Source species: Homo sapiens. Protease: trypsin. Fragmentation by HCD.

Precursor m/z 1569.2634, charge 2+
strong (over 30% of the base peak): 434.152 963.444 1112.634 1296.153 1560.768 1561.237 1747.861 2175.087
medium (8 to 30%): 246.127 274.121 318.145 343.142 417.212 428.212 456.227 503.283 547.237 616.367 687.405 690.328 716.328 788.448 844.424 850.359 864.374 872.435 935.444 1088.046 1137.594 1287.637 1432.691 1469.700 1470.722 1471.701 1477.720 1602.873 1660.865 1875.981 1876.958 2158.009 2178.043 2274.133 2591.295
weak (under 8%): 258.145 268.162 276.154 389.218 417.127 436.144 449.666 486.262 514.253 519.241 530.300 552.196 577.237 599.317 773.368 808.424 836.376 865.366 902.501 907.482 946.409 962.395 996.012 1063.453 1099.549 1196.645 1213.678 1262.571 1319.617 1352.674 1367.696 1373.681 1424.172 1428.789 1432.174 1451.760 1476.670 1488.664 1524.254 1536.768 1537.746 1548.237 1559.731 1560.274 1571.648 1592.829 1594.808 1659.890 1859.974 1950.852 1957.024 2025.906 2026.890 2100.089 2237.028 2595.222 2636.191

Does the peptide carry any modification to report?
Yes. Modification entry: carbamidomethylation on C1, carbamidomethylation on C3 and carbamidomethylation on C16.

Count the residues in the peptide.
Number of residues: 27.

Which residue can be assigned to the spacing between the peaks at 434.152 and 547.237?
The step is 113.085; leucine or isoleucine (L/I) has residue mass 113.084 and matches it.

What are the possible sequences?
C[Carbamidomethyl]LC[Carbamidomethyl]LPGYVPSDKPNYC[Carbamidomethyl]TPLNTALNLEK
Posterior probability: 0.99
Also possible: none found

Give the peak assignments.
246.127 = a_2 | 258.145 = y_2-H2O | 274.121 = b_2 | 276.154 = y_2 | 318.145 = int(PGY) | 417.212 = int(PGYV) | 428.212 = int(PSDK) | 434.152 = b_3 | 486.262 = y_4-NH3 | 503.283 = y_4 | 519.241 = a_4 | 547.237 = b_4 | 616.367 = y_5 | 687.405 = y_6 | 788.448 = y_7 | 836.376 = a_7 | 864.374 = b_7 | 902.501 = y_8 | 935.444 = a_8 | 963.444 = b_8 | 996.012 = y_17^2+ | 1088.046 = y_19^2+ | 1112.634 = y_10 | 1137.594 = y_20^2+ | 1196.645 = y_11-NH3 | 1213.678 = y_11 | 1262.571 = b_11 | 1287.637 = y_23-NH3^2+ | 1296.153 = y_23^2+ | 1352.674 = y_24^2+ | 1424.172 = y_25-NH3^2+ | 1432.691 = y_25^2+ | 1469.700 = b_13-H2O | 1536.768 = y_13 | 1560.274 = prec-H2O^2+ | 1560.768 = prec-NH3^2+ | 1747.861 = y_15 | 1875.981 = y_16 | 2025.906 = b_17 | 2158.009 = y_19-NH3 | 2175.087 = y_19 | 2274.133 = y_20 | 2591.295 = y_23

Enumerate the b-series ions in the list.
b2, b3, b4, b7, b8, b11 and b17.